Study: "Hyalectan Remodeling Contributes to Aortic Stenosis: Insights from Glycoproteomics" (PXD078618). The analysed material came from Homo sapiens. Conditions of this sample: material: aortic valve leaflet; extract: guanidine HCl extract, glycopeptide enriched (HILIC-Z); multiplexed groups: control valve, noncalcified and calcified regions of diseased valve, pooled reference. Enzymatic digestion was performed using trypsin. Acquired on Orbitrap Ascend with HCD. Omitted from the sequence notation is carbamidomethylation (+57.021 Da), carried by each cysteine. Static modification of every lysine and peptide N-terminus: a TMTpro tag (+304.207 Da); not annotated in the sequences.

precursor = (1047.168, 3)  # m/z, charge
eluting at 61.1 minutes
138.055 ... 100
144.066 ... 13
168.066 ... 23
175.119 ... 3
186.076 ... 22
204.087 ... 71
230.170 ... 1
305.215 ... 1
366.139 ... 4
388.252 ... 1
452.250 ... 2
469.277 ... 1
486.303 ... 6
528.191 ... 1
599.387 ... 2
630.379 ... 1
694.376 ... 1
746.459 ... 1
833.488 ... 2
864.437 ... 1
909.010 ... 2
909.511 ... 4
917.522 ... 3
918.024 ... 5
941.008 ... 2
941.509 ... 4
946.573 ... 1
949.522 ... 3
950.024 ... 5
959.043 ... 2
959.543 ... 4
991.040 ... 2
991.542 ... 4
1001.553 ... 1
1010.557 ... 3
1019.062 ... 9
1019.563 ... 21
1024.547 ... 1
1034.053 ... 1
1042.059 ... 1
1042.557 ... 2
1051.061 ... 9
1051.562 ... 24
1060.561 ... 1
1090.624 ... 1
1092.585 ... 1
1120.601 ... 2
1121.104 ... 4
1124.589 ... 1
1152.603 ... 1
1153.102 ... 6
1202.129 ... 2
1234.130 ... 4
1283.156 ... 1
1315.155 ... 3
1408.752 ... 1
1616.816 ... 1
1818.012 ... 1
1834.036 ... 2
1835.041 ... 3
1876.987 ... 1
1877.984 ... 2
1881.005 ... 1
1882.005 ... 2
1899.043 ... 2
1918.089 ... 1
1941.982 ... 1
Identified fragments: {"oxonium HexNAc fragment": 138.055, "oxonium HexNAc fragment": 144.066, "oxonium HexNAc-2H2O": 168.066, "y1": 175.119, "oxonium HexNAc-H2O": 186.076, "oxonium HexNAc": 204.087, "intact tag": 305.215, "oxonium HexHexNAc": 366.139, "b1": 452.250, "y4-17": 469.277, "y4": 486.303, "oxonium Hex2HexNAc": 528.191, "y5": 599.387, "b3-64": 630.379, "b3": 694.376, "y6": 746.459, "y7": 833.488, "y8": 946.573, "Y0^2": 949.522, "Y0^2 iso1": 950.024, "b7-64": 1001.553, "Y1^2": 1051.061, "y10": 1090.624}
Best hit: M(+15.99)IENGSLSFLPTLR plus an N-glycan near 1241 Da; its composition is open
Estimated confidence: probable, 90%
Measured neutral mass: 3138.482 Da